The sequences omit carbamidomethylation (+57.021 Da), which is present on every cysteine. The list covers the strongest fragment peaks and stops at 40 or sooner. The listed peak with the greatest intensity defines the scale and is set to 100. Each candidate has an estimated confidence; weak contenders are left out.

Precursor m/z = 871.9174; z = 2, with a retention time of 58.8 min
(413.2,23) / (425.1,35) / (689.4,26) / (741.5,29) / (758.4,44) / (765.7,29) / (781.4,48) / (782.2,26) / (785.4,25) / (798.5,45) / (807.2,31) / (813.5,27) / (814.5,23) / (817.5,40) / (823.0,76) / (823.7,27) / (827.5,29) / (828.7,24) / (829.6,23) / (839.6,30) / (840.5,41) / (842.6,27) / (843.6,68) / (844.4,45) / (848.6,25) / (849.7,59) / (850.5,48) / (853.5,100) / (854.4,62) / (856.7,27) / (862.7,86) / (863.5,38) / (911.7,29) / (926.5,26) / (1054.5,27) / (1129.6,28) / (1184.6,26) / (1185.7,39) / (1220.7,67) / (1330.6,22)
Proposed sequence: DAGLLDEVIQEFHQE
How sure: probable
PTMs: none
Formula: C76H115N19O28
Calculated monoisotopic mass: 1741.8159 Da
Share of listed intensity explained: 24%
Cleavages seen: 5 of 14
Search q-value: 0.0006
Termini: one end was not made by the enzyme
Ions assigned: y3 = 413.2, y5 = 689.4, y12-H2O^2 = 741.5, a8 = 785.4, b14^2 = 798.5, b8 = 813.5, y6 = 817.5, prec-H2O^2 = 862.7, b9 = 926.5, b10 = 1054.5, b12 = 1330.6

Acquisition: Sample conditions: run type: standard; material: synthetic tryptic peptide pool. Spectra from Orbitrap Fusion ETD, fragmentation method CID. Expect fragment mass errors of up to 0.5 m/z. Source: synthetic peptides.